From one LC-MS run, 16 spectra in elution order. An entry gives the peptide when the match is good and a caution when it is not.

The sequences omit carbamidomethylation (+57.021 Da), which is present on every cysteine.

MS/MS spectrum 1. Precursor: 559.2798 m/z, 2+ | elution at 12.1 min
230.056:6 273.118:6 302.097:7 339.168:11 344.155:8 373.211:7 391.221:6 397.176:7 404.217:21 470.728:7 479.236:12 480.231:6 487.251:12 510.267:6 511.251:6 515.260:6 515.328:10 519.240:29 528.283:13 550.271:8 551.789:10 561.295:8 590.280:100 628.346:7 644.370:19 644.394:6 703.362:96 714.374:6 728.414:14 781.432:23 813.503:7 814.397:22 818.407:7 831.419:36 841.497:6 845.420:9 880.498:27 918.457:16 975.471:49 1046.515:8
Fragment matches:
internal-GSQ	273.118
internal-ADD	302.097
internal-AGSQ	344.155
b5-H2O	397.176
y4	404.217
y10-H2O^2	479.236
b6-H2O	510.267
b6-NH3	511.251
y5	519.240
b6	528.283
prec-H2O^2	550.271
y6	590.280
y7	703.362
y8-NH3	814.397
y8	831.419
y9	918.457
y10	975.471
y11	1046.515
Interpretation: AAGSQLADDAAK (prob. 0.99)
Formula: C45H76N14O19
Precursor mass error: +3.5 ppm
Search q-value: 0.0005
Residues the ladder does not order: D9-K12

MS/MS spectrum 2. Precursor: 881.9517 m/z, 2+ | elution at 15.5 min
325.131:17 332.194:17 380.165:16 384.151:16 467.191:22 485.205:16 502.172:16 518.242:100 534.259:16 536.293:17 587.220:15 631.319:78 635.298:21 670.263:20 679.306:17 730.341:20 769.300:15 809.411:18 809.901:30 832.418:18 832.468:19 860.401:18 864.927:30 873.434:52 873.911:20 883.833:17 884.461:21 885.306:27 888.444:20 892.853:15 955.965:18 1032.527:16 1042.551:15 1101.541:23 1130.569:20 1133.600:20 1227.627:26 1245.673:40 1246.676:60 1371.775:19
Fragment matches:
y4	518.242
b4	536.293
y5	631.319
prec-NH3^2	873.434
y9	1042.551
y11	1227.627
b11	1245.673
b11 13C	1246.676
Interpretation: REIHGQNPTVLPCNK (prob. 0.90)
Formula: C74H123N25O23S
Precursor mass error: -3.2 ppm
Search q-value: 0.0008
Residues the ladder does not order: R1-H4, G5-Q6, N7-V10, P12-K15

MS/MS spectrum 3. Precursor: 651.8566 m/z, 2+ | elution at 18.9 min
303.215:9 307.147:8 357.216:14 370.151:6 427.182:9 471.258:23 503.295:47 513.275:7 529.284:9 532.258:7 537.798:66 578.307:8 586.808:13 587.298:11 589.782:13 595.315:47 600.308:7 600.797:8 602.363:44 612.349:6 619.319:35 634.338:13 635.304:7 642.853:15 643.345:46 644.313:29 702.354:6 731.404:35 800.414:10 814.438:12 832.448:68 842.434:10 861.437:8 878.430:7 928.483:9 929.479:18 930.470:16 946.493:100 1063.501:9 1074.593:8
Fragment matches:
b3	357.216
b4	471.258
y4	503.295
y9-NH3^2	529.284
y9^2	537.798
y10^2	595.315
y5	602.363
prec-H2O^2	642.853
prec-NH3^2	643.345
y6	731.404
b7	800.414
y7-H2O	814.438
y7	832.448
y8-H2O	928.483
y8-NH3	929.479
y8	946.493
y9	1074.593
Interpretation: LDKNTEVSLQR (prob. 0.99)
Formula: C54H95N17O20
Precursor mass error: +3.6 ppm
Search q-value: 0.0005
Residues the ladder does not order: S8-R11

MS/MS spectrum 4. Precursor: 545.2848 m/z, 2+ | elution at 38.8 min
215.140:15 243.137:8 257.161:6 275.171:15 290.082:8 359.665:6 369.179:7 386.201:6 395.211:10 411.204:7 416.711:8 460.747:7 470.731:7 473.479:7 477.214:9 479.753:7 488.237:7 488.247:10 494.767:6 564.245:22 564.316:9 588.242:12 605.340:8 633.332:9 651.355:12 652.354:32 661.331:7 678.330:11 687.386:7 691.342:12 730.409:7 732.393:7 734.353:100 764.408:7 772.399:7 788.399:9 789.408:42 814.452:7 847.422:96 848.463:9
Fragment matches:
a2	215.140
b2	243.137
y2-H2O	257.161
y2	275.171
internal-CE	290.082
y3-H2O	386.201
y4	564.245
y6	734.353
y7	847.422
Interpretation: ELLGLCEQK (prob. 0.95)
Formula: C46H80N12O16S
Precursor mass error: +1.3 ppm
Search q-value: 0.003
Residues the ladder does not order: E1-L2, G4-L5, C6-E7, Q8-K9

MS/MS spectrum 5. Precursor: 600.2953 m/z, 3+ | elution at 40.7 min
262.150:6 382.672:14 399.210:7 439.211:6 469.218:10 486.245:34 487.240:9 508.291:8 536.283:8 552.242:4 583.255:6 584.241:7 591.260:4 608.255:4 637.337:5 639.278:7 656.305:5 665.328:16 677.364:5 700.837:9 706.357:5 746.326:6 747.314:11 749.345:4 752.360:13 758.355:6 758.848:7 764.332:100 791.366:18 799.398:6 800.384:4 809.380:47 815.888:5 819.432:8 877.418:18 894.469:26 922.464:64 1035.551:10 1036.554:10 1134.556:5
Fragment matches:
y2	262.150
y6^2	382.672
y3	399.210
y7^2	439.211
y4-NH3	469.218
y4	486.245
y8-NH3^2	487.240
a5	508.291
b5	536.283
y5-H2O	583.255
y5-NH3	584.241
b6	665.328
b13^2	700.837
y6-H2O	746.326
y6-NH3	747.314
y13-H2O^2	749.345
b7	752.360
y13^2	758.355
y6	764.332
b8-H2O	791.366
b8	809.380
y7	877.418
a9	894.469
b9	922.464
b10	1035.551
b10 13C	1036.554
y10	1134.556
Interpretation: GLIDHESGLIYDSHSR (prob. 0.99)
Formula: C77H119N23O27
Precursor mass error: -0.3 ppm
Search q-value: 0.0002
Residues the ladder does not order: G1-I3, D4-H5, Y11-D12, S15-R16

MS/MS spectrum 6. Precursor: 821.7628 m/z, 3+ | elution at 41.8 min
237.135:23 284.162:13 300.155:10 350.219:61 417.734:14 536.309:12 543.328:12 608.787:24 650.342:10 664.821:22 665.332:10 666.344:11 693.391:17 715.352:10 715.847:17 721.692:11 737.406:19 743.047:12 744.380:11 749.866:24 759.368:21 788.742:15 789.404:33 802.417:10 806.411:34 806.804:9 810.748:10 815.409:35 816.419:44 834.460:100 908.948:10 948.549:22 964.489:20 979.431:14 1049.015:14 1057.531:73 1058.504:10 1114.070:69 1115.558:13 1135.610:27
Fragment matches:
b2	237.135
b3	350.219
y8^2	417.734
y5	543.328
b5	650.342
b11^2	664.821
y13^2	693.391
b12^2	715.352
b12^2 13C	715.847
y7	737.406
y20^3	743.047
b13-H2O^2	749.866
y21^3	788.742
b14-H2O^2	806.411
b14^2	815.409
y8	834.460
y18^2	964.489
y19-NH3^2	1049.015
y19^2	1057.531
y20^2	1114.070
y11	1135.610
Interpretation: VHLWNNQGEHITSLPGHTGPIR (prob. 0.90)
Formula: C109H167N35O31
Precursor mass error: +4.0 ppm
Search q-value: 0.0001
Residues the ladder does not order: N6-E9, H10-I11, S13-L14, G16-H17, T18-R22

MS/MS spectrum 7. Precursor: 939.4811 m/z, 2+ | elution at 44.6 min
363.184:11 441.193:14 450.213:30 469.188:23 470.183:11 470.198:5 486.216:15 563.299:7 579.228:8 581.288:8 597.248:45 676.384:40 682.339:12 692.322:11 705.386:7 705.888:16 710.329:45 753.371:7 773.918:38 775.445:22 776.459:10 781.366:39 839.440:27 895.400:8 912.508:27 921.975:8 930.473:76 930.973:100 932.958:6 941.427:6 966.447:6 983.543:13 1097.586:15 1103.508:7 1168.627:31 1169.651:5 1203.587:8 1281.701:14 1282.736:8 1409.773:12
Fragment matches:
y3	363.184
a4	441.193
y4	450.213
b4	469.188
y5	563.299
b5-H2O	579.228
b5	597.248
y6	676.384
a6	682.339
b6-H2O	692.322
y13^2	705.386
b6	710.329
a7	753.371
y14^2	773.918
y7	775.445
b7	781.366
y15^2	839.440
b8	895.400
y8	912.508
prec-H2O^2	930.473
prec-NH3^2	930.973
b9	966.447
y9	983.543
y10	1097.586
b10	1103.508
y11	1168.627
y12	1281.701
y13	1409.773
Interpretation: EAMHQLANAHVLISGMR (prob. 0.99)
Formula: C79H132N26O23S2
Precursor mass error: +4.1 ppm
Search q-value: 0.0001
Residues the ladder does not order: E1-A2, G15-R17

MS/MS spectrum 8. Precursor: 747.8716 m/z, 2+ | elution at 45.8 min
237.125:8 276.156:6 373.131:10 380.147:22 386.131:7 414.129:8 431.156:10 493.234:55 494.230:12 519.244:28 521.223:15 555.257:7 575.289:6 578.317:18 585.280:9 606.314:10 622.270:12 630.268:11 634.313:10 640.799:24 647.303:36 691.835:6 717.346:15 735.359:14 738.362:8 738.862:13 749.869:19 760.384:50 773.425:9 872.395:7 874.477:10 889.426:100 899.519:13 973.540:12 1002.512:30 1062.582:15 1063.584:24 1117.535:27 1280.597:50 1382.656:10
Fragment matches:
y2	276.156
internal-TYD	380.147
b4	493.234
y4	519.244
internal-YDIE	521.223
a5	578.317
b5	606.314
y5-NH3	630.268
y10^2	640.799
y5	647.303
b6-H2O	717.346
b6	735.359
prec-H2O^2	738.862
y6	760.384
y7-NH3	872.395
y7	889.426
y8	1002.512
y9	1117.535
y10	1280.597
Interpretation: ITYDIEIQNEEK (prob. 0.65) or ITYDIELQNEEK (prob. 0.35)
The sequence fits with Ile and with Leu.

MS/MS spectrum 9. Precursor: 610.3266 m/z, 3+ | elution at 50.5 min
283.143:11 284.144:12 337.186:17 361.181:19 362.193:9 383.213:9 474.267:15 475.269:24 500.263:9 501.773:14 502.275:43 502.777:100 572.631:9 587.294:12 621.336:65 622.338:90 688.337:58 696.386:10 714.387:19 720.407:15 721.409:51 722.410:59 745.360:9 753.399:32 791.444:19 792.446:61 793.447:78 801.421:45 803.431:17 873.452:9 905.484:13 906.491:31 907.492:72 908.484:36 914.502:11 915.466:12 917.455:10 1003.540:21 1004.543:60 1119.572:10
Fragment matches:
y4	500.263
y15^3	572.631
y5	587.294
y6	688.337
b7	801.421
y8	914.502
b8	915.466
Interpretation: IKVEEAMNILTSHSTR (prob. 0.90)
Formula: C77H133N23O26S
Precursor mass error: +3.7 ppm
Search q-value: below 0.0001
Residues the ladder does not order: K2-M7, H13-R16
Probable co-eluting peptide: VDPNAVFLGER (2+), giving y4 474.267, y5 621.336, y6 720.407, y7 791.444, y8 905.484

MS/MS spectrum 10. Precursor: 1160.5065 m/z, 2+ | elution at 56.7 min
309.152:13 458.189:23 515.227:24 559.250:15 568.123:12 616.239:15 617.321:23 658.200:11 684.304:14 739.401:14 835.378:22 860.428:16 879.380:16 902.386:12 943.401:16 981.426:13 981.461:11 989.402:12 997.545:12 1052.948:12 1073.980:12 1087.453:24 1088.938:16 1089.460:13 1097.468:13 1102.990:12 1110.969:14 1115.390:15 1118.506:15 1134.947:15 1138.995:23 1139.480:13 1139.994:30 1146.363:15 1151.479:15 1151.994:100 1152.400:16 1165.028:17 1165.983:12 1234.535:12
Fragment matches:
b3-H2O	309.152
b5	515.227
y5	617.321
b8	902.386
y8	981.461
y17-NH3^2	1052.948
b18^2	1087.453
y9	1118.506
prec-H2O^2	1151.479
prec-NH3^2	1151.994
Interpretation: TPQMGWNSWNHFGCNINEK (prob. 0.90)
Formula: C101H142N30O30S2
Precursor mass error: +1.5 ppm
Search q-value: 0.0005
Residues the ladder does not order: T1-G5, W6-S8, W9-N10, F12-C14, N15-E18

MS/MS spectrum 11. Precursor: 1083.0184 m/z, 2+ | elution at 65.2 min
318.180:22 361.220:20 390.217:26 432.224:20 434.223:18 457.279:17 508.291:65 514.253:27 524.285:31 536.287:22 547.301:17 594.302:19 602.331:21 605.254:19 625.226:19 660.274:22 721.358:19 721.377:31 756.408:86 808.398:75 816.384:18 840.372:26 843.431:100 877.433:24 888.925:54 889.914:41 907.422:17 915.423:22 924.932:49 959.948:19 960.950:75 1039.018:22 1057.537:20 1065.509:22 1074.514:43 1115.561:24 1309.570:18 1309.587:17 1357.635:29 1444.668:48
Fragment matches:
b3	318.180
y4	432.224
a5	508.291
b5	536.287
b7	721.358
y7	756.408
b8	808.398
y8	843.431
y17^2	888.925
y18-H2O^2	915.423
y19^2	959.948
y10	1057.537
prec-NH3^2	1074.514
y13	1357.635
y14	1444.668
Interpretation: FVAAFGQSNEGDVSPNLMGPK (prob. 0.99)
Formula: C95H145N25O31S
Precursor mass error: -1.7 ppm
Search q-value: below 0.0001
Residues the ladder does not order: F1-V2, G6-Q7, N9-G11, D12-V13, P15-L17, M18-K21

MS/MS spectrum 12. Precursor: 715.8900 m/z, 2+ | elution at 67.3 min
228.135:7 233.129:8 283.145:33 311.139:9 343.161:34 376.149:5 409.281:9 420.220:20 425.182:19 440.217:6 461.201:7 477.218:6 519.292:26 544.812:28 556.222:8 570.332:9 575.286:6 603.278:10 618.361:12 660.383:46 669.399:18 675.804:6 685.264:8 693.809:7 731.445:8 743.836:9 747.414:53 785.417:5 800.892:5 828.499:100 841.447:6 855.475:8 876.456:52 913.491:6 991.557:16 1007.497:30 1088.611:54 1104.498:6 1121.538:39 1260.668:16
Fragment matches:
b3	228.135
b4	343.161
internal-DPY	376.149
internal-PLVV	409.281
y3	420.220
b5	440.217
y4	519.292
y9^2	544.812
internal-PYPLV	570.332
a6	575.286
b6	603.278
y5	618.361
internal-PYPLVV	669.399
y6	731.445
y7	828.499
y8	991.557
y9	1088.611
y11	1260.668
Interpretation: VAGDPYPLVVWSK (prob. 0.50) or VAGDPYPIVVWSK (prob. 0.50)
The sequence fits with Ile and with Leu.
Probable co-eluting peptide: YFNMESPFLQR (2+), giving b2 311.139, b3 425.182, b4 556.222, y5 660.383, b5 685.264, y6 747.414, y7 876.456, y8 1007.497, y9 1121.538

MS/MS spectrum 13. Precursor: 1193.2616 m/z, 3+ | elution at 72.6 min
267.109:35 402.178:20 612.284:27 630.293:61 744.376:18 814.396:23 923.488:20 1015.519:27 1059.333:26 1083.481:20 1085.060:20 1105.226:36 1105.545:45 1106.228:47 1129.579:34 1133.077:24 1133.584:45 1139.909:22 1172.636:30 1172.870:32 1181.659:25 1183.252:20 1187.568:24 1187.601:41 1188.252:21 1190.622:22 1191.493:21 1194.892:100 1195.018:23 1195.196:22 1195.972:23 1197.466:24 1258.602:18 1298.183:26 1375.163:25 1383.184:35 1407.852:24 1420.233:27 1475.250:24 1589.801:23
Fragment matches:
b3	402.178
b5-H2O	612.284
b5	630.293
b7	814.396
y16^2	923.488
y18^2	1015.519
y31^3	1105.226
prec-NH3^3	1187.601
Interpretation: YTHLDIAGSGGELPHSPTGRPIPALCQMFIADR (prob. 0.60)

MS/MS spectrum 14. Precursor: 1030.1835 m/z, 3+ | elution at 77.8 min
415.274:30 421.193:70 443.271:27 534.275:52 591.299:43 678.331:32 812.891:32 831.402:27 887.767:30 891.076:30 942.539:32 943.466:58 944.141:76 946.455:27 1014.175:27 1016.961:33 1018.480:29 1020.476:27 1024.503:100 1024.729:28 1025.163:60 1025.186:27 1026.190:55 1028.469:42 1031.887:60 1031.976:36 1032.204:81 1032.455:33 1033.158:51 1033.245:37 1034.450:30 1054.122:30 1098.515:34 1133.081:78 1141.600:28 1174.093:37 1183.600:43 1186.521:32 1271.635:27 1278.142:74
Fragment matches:
b3	421.193
b4	534.275
b5	591.299
b6	678.331
y26^3	943.466
prec-NH3^3	1024.503
y21-NH3^2	1133.081
y21^2	1141.600
y24^2	1278.142
Interpretation: FLCLGSEGGTYYQGEKELGIENAQAILK (prob. 0.60)

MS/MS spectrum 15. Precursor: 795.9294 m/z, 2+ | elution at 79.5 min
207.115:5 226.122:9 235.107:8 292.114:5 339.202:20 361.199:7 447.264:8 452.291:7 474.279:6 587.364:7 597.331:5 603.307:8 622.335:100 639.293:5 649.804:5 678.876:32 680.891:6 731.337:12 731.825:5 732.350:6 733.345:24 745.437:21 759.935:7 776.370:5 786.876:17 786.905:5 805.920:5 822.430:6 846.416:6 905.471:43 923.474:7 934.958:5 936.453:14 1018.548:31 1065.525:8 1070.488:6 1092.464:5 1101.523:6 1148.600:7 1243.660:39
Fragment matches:
a2	207.115
b2	235.107
internal-LPQ	339.202
y2	361.199
y3	474.279
y4	587.364
y10^2	622.335
y11^2	678.876
y6	745.437
b7	846.416
y7	905.471
y8	1018.548
y10	1243.660
Interpretation: AYLPQICGTILWR (prob. 0.99)
Formula: C74H115N19O18S
Precursor mass error: +3.4 ppm
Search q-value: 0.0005
Residues the ladder does not order: A1-Y2, P4-Q5, G8-T9, W12-R13

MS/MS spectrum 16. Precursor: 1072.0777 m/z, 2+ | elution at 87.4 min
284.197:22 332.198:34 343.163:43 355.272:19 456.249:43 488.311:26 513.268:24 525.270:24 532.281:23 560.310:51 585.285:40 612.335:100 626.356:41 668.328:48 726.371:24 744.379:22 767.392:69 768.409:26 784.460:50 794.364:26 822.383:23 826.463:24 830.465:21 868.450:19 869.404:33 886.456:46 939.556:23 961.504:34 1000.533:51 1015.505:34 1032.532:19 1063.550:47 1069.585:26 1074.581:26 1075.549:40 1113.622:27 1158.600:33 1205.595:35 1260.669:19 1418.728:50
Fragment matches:
b3	284.197
internal-NDI	343.163
y4	488.311
b6	612.335
b8	826.463
y7	830.465
b9	939.556
y8	961.504
prec-NH3^2	1063.550
y9	1075.549
y12	1418.728
Interpretation: LVAVNDITLENMNLDEVIK (prob. 0.99)
Formula: C93H159N23O32S
Precursor mass error: +7.8 ppm
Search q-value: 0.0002
Residues the ladder does not order: L1-A3, V4-D6, N13-D15, E16-K19

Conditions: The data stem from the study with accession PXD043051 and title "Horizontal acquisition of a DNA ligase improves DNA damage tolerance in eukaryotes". Biological source: Adineta vaga. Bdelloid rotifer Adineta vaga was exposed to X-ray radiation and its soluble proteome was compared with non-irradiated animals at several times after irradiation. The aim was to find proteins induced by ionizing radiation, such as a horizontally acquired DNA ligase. Conditions of this sample: material: whole animal soluble protein extract. The digest was prepared with trypsin. Measurements were performed with timsTOF Pro as the instrument.